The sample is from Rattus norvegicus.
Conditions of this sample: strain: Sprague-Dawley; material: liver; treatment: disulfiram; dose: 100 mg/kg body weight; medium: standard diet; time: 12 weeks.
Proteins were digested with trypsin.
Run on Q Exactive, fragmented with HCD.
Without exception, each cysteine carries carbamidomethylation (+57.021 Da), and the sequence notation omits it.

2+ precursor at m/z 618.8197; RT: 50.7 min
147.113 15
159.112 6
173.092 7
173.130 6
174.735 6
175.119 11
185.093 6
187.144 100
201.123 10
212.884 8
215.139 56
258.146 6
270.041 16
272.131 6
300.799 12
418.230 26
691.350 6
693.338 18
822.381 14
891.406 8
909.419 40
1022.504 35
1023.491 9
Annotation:
ion	m/z
y1	147.113
y4	418.230
y7	693.338
y8	822.381
y9	909.419
y10	1022.504
b2	215.139
y9-H2O	891.406
a2	187.144
int LS-CO	173.130
int SP	185.093
int LS	201.123
Candidate peptides: {"TLLSETSSPSSK": 0.99}
Mods: none; Chemical formula: C51H89N13O22; Intensity explained: 78%; Bond coverage: 6 of 11; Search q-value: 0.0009; Residues the ladder does not order: T1-L2, T6-S8, P9-S11